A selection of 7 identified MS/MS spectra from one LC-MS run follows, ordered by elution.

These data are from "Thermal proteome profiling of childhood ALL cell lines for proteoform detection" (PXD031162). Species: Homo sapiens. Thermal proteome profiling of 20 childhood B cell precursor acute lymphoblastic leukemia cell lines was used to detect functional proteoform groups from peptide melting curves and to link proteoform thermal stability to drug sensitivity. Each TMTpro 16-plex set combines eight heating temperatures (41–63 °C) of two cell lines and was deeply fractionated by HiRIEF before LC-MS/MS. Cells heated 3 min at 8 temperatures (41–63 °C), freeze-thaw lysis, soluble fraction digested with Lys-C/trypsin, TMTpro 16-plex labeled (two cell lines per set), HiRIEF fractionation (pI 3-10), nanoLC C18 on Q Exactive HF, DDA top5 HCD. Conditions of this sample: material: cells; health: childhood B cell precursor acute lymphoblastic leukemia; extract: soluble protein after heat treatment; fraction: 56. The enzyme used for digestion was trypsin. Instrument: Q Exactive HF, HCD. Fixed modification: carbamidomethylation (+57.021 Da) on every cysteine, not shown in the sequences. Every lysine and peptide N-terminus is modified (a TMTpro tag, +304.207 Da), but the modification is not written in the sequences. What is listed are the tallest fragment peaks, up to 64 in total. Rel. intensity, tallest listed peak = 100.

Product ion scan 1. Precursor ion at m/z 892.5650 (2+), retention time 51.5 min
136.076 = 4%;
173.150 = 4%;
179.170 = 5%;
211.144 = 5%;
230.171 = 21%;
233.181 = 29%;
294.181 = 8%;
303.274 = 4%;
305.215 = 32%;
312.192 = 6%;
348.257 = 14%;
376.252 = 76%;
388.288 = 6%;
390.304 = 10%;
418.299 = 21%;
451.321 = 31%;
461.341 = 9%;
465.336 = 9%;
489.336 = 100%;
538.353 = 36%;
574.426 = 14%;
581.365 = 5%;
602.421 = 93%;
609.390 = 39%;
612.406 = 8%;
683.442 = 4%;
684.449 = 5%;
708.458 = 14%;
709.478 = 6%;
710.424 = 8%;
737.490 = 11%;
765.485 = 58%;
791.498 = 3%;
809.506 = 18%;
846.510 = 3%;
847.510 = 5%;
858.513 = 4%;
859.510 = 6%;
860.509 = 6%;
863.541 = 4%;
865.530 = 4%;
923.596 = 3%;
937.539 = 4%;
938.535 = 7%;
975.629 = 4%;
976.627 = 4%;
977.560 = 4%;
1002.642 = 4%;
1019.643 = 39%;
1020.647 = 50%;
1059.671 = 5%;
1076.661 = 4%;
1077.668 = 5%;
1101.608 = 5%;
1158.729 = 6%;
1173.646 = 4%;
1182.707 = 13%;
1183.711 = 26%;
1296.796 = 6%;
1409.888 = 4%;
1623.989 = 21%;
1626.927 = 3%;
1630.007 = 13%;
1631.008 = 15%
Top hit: ALIYPLTVASK (99%)
Elemental formula: C72[13C]14H144N14[15N]4O21 | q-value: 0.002 | Residues whose order the peaks leave open: P5-L6
Fragment matches: 451.321 y1 | 538.353 y2 | 609.390 y3 | 708.458 y4 | 809.506 y5 | 1019.643 y7 | 1182.707 y8 | 376.252 b1 | 489.336 b2 | 602.421 b3 | 765.485 b4 | 975.629 b6 | 1076.661 b7 | 791.498 y5-H2O | 348.257 a1 | 461.341 a2 | 574.426 a3 | 737.490 a4 | 211.144 int(PL) | 294.181 int(PLT-H2O) | 312.192 int(PLT) | 136.076 imm Y | 305.215 whole tag | 976.627 b6 iso1 | 1077.668 b7 iso1

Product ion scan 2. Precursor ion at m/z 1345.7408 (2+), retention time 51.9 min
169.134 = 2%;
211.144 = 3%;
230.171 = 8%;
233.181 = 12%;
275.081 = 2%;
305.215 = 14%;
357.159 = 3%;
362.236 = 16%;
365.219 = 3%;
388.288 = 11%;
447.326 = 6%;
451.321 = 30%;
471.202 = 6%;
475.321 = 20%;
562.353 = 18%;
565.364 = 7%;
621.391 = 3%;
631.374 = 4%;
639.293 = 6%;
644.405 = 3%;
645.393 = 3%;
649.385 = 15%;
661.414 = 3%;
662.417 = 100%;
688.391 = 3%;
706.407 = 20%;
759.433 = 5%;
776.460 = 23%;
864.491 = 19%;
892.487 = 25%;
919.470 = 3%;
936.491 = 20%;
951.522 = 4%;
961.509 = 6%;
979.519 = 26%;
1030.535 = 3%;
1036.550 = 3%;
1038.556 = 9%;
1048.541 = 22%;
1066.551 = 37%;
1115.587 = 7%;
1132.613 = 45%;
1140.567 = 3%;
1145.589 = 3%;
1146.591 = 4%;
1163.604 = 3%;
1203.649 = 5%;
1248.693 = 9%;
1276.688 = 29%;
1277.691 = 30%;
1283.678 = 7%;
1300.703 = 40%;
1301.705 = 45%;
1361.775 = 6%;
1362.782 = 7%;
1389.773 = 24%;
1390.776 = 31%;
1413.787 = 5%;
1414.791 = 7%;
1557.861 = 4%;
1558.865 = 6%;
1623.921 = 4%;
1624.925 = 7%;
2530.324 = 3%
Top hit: GLSSGWSSPLLPAPVCNPNK with an M+1 precursor (99%)
Elemental formula: C108[13C]14H195N27[15N]4O34S | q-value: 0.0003 | Residues whose order the peaks leave open: P14-V15
Fragment matches: 451.321 y1 | 565.364 y2 | 662.417 y3 | 776.460 y4 | 936.491 y5 | 1132.613 y7 | 1203.649 y8 | 1300.703 y9 | 1413.787 y10 | 1623.921 y12 | 362.236 b1 | 475.321 b2 | 562.353 b3 | 649.385 b4 | 706.407 b5 | 892.487 b6 | 979.519 b7 | 1066.551 b8 | 1163.604 b9 | 1276.688 b10 | 1389.773 b11 | 1557.861 b13 | 644.405 y3-H2O | 645.393 y3-NH3 | 759.433 y4-NH3 | 919.470 y5-NH3 | 1115.587 y7-NH3 | 1283.678 y9-NH3 | 631.374 b4-H2O | 688.391 b5-H2O | 961.509 b7-H2O | 1048.541 b8-H2O | 1145.589 b9-H2O | 447.326 a2 | 621.391 a4 | 864.491 a6 | 951.522 a7 | 1038.556 a8 | 1248.693 a10 | 1361.775 a11 | 211.144 int(PL) | 275.081 int(CN) | 357.159 int(PVC) | 365.219 int(PAPV) | 471.202 int(PVCN) | 639.293 int(PAPVCN) | 305.215 whole tag | 1146.591 b9-H2O iso1 | 1277.691 b10 iso1 | 1301.705 y9 iso1 | 1362.782 a11 iso1 | 1390.776 b11 iso1 | 1414.791 y10 iso1 | 1558.865 b13 iso1 | 1624.925 y12 iso1

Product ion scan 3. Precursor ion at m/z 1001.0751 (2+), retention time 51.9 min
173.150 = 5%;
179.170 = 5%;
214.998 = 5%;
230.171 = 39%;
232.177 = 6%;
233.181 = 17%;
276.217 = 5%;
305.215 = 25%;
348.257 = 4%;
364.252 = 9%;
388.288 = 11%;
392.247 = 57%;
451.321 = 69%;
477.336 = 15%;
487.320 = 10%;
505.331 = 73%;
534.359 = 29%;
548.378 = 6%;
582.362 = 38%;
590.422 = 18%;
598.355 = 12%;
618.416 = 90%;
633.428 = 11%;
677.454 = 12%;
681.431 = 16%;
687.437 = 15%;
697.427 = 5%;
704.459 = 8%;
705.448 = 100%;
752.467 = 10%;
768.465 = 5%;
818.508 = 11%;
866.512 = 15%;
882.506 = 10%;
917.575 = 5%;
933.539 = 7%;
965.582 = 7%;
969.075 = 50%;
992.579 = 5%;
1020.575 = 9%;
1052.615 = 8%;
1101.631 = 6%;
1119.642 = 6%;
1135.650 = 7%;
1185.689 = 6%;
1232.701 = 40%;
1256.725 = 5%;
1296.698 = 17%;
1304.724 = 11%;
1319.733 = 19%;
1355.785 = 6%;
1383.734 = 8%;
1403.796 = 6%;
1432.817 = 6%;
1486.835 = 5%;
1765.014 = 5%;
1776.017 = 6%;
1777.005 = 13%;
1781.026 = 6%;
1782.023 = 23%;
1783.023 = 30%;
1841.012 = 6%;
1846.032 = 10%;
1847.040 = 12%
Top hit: SLLSPMSVNAVM(ox)K (99%)
Elemental formula: C75[13C]14H155N17[15N]4O25S2 | Residues whose order the peaks leave open: P5-M6
Fragment matches: 451.321 y1 | 598.355 y2 | 697.427 y3 | 768.465 y4 | 882.506 y5 | 1296.698 y9 | 1383.734 y10 | 392.247 b1 | 505.331 b2 | 618.416 b3 | 705.448 b4 | 933.539 b6 | 1020.575 b7 | 1119.642 b8 | 1304.724 b10 | 1403.796 b11 | 534.359 y2-CH4SO | 633.428 y3-CH4SO | 704.459 y4-CH4SO | 818.508 y5-CH4SO | 917.575 y6-CH4SO | 1135.650 y8-CH4SO | 1232.701 y9-CH4SO | 1319.733 y10-CH4SO | 1432.817 y11-CH4SO | 487.320 b2-H2O | 687.437 b4-H2O | 1101.631 b8-H2O | 1486.835 b12-CH4SO | 364.252 a1 | 477.336 a2 | 590.422 a3 | 677.454 a4 | 992.579 a7 | 969.075 precursor-CH4SO^2 | 305.215 whole tag

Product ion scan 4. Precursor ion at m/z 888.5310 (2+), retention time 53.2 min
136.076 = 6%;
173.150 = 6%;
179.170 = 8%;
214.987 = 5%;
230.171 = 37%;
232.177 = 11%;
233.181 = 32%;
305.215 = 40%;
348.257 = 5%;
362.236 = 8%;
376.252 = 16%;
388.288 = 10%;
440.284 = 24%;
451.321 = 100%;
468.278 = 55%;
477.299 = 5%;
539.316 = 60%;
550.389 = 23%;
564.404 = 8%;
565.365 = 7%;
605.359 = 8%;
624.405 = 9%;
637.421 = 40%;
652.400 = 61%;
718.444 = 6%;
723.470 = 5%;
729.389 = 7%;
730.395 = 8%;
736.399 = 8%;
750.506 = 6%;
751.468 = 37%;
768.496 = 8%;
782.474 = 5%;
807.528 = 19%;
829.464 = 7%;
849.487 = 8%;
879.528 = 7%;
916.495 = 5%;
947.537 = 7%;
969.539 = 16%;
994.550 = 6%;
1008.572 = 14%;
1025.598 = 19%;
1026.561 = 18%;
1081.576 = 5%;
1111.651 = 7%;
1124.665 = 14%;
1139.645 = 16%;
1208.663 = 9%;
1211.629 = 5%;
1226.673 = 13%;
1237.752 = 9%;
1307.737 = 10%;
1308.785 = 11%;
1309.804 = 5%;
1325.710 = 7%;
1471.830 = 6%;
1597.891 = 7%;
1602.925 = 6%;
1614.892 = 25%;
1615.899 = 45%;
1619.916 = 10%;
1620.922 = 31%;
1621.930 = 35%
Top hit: YALVW(diox)GLSVK (90%)
Elemental formula: C72[13C]14H136N14[15N]4O21 | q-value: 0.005 | Residues whose order the peaks leave open: none
Fragment matches: 451.321 y1 | 550.389 y2 | 637.421 y3 | 750.506 y4 | 807.528 y5 | 1025.598 y6 | 1124.665 y7 | 1237.752 y8 | 1308.785 y9 | 468.278 b1 | 539.316 b2 | 652.400 b3 | 751.468 b4 | 969.539 b5 | 1026.561 b6 | 1139.645 b7 | 1226.673 b8 | 1008.572 y6-NH3 | 1208.663 b8-H2O | 1307.737 b9-H2O | 440.284 a1 | 624.405 a3 | 723.470 a4 | 1111.651 a7 | 879.528 precursor-H2O^2 | 136.076 imm Y | 305.215 whole tag

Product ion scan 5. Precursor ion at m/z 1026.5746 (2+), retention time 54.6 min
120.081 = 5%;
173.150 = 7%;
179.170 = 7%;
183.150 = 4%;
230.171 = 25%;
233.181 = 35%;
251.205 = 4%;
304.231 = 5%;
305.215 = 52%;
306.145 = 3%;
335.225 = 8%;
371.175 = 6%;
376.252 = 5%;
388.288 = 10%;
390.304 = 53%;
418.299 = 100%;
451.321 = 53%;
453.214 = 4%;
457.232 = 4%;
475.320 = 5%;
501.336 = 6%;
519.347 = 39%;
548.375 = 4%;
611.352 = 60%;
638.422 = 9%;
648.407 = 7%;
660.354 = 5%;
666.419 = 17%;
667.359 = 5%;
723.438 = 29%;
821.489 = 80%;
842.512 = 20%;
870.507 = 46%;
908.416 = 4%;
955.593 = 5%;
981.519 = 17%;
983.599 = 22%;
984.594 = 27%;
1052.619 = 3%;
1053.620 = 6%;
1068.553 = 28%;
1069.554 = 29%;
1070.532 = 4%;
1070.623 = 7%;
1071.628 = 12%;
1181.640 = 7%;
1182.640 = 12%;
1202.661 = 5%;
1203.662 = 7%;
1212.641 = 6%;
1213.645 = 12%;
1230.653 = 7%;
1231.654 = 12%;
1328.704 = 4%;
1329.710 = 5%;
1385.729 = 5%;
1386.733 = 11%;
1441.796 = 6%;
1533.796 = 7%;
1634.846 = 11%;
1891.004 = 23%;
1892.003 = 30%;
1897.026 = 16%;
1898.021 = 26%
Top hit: ITFGFISCPICK with an M+1 precursor (99%)
Elemental formula: C82[13C]14H153N17[15N]4O23S2 | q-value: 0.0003 | Residues whose order the peaks leave open: P9-I10
Fragment matches: 451.321 y1 | 611.352 y2 | 821.489 y4 | 981.519 y5 | 1068.553 y6 | 1181.640 y7 | 1328.704 y8 | 1385.729 y9 | 418.299 b1 | 519.347 b2 | 666.419 b3 | 723.438 b4 | 870.507 b5 | 983.599 b6 | 1070.623 b7 | 1230.653 b8 | 501.336 b2-H2O | 648.407 b3-H2O | 1052.619 b7-H2O | 1212.641 b8-H2O | 390.304 a1 | 638.422 a3 | 842.512 a5 | 955.593 a6 | 1202.661 a8 | 306.145 int(TFG) | 371.175 int(CPI) | 453.214 int(TFGF) | 120.081 imm F | 305.215 whole tag | 984.594 b6 iso1 | 1053.620 b7-H2O iso1 | 1069.554 y6 iso1 | 1071.628 b7 iso1 | 1182.640 y7 iso1 | 1203.662 a8 iso1 | 1213.645 b8-H2O iso1 | 1231.654 b8 iso1 | 1329.710 y8 iso1 | 1386.733 y9 iso1

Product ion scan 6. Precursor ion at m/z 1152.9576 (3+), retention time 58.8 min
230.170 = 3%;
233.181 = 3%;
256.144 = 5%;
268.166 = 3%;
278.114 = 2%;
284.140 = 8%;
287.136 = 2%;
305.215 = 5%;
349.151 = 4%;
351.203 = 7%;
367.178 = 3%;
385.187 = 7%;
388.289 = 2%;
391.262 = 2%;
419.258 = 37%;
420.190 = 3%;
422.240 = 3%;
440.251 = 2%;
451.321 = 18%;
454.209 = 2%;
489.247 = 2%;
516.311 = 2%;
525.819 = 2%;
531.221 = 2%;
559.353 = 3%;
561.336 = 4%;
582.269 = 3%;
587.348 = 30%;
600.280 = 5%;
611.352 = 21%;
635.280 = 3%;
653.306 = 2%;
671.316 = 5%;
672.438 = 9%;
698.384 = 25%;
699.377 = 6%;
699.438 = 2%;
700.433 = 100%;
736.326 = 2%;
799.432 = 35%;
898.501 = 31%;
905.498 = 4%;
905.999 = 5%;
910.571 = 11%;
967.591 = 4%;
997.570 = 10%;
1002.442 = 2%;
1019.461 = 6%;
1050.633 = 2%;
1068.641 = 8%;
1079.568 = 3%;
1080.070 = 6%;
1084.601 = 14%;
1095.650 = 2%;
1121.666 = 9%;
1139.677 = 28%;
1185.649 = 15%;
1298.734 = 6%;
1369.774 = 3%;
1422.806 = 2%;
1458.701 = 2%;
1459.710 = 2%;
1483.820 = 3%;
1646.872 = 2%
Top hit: NPALPLGTAPWTSQAYNALTSVVTSCK with an M+1 precursor (99%)
Elemental formula: C142[13C]14H249N35[15N]4O46S | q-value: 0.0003 | Residues whose order the peaks leave open: P5-L6, P10-W11, T12-A15
Fragment matches: 451.321 y1 | 611.352 y2 | 698.384 y3 | 799.432 y4 | 898.501 y5 | 997.570 y6 | 1084.601 y7 | 1185.649 y8 | 1298.734 y9 | 1369.774 y10 | 1483.820 y11 | 1646.872 y12 | 419.258 b1 | 516.311 b2 | 587.348 b3 | 700.433 b4 | 910.571 b6 | 967.591 b7 | 1068.641 b8 | 1139.677 b9 | 1422.806 b11 | 1050.633 b8-H2O | 1121.666 b9-H2O | 391.262 a1 | 559.353 a3 | 672.438 a4 | 256.144 int(PW-CO) | 268.166 int(PLG) | 278.114 int(YN) | 284.140 int(PW) | 287.136 int(SQA) | 349.151 int(AYN) | 367.178 int(PWT-H2O) | 385.187 int(PWT) | 420.190 int(AYNA) | 440.251 int(PLGTA) | 600.280 int(PWTSQ) | 671.316 int(PWTSQA) | 305.215 whole tag

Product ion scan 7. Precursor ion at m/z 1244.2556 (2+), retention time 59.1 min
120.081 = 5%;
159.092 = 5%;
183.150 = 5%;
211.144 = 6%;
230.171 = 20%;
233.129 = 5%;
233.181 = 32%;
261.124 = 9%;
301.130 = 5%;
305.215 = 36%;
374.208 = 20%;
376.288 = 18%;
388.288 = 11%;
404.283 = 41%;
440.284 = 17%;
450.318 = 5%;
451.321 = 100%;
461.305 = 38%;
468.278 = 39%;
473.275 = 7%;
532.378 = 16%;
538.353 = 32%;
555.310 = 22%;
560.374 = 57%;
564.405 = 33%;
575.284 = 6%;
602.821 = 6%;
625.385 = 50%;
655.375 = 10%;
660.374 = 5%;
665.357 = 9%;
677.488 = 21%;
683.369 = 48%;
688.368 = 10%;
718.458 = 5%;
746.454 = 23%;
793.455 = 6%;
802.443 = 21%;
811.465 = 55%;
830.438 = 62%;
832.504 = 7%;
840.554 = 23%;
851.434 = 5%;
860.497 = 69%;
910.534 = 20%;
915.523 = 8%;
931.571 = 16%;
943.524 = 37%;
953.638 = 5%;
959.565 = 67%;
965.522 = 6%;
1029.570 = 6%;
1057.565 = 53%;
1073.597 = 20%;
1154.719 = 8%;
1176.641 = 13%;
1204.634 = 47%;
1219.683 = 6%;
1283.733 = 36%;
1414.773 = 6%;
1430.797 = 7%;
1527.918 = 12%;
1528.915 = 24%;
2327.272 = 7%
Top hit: VGVWNVPYISNIYLIK with an M+1 precursor (90%)
Elemental formula: C108[13C]14H190N22[15N]4O28 | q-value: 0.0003 | Residues whose order the peaks leave open: P7-Y8, S10-N11
Fragment matches: 451.321 y1 | 564.405 y2 | 677.488 y3 | 840.554 y4 | 953.638 y5 | 1154.719 y7 | 1527.918 y10 | 404.283 b1 | 461.305 b2 | 560.374 b3 | 746.454 b4 | 860.497 b5 | 959.565 b6 | 1219.683 b8 | 376.288 a1 | 532.378 a3 | 718.458 a4 | 832.504 a5 | 931.571 a6 | 233.129 int(PY-CO) | 261.124 int(PY) | 301.130 int(WN) | 374.208 int(PYI) | 473.275 int(VPYI) | 575.284 int(PYISN) | 688.368 int(PYISNI) | 159.092 imm W | 305.215 whole tag | 1528.915 y10 iso1